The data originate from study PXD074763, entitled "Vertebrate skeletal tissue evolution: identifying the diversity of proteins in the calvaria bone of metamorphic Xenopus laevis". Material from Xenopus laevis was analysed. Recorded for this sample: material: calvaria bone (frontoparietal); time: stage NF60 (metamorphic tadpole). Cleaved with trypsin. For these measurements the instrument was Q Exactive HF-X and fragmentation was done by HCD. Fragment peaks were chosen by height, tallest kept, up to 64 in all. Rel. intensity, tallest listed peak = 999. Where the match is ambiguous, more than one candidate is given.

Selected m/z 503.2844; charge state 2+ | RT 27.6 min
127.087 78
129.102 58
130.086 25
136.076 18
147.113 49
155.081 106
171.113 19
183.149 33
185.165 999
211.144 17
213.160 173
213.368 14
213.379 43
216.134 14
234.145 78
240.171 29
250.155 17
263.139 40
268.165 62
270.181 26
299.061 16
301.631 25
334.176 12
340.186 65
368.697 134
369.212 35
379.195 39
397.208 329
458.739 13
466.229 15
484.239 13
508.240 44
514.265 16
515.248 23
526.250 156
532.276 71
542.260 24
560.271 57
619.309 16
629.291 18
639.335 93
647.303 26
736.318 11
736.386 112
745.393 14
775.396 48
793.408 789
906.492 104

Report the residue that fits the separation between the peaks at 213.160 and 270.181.
The step is 57.021; glycine (G) has residue mass 57.021 and matches it.

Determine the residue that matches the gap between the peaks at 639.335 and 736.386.
The match is proline (P): gap 97.051, residue mass 97.053.

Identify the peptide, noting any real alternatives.
1) VIGPLEYSK | 0.99

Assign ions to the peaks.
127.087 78 int(GP-CO)
129.102 58 y1-H2O
130.086 25 y1-NH3
136.076 18 Imm-Y
147.113 49 y1
155.081 106 int(GP)
171.113 19 int(IG)
183.149 33 int(PL-CO)
185.165 999 a2
211.144 17 int(PL)
213.160 173 b2
213.368 14 unassigned
213.379 43 unassigned
216.134 14 y2-H2O
234.145 78 y2
240.171 29 unassigned
250.155 17 unassigned
263.139 40 unassigned
268.165 62 int(IGP)
270.181 26 b3
299.061 16 unassigned
301.631 25 unassigned
334.176 12 unassigned
340.186 65 int(PLE)
368.697 134 y6 2+
369.212 35 unassigned
379.195 39 y3-H2O
397.208 329 y3
458.739 13 unassigned
466.229 15 unassigned
484.239 13 unassigned
508.240 44 y4-H2O
514.265 16 unassigned
515.248 23 unassigned
526.250 156 y4
532.276 71 unassigned
542.260 24 unassigned
560.271 57 unassigned
619.309 16 unassigned
629.291 18 unassigned
639.335 93 y5
647.303 26 unassigned
736.318 11 unassigned
736.386 112 y6
745.393 14 unassigned
775.396 48 y7-H2O
793.408 789 y7
906.492 104 y8

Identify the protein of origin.
Lumican (lum.L, Q7SYS8), residues 312 to 320; it is shared, with other genes numbering 2.

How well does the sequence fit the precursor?
The error is 0.0 ppm, given a calculated m/z of 503.2844.

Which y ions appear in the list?
y1, y2, y3, y4, y5, y6, y7 and y8.

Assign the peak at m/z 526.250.
m/z 526.250 is y4: the last 4 residues (EYSK), charge 1+.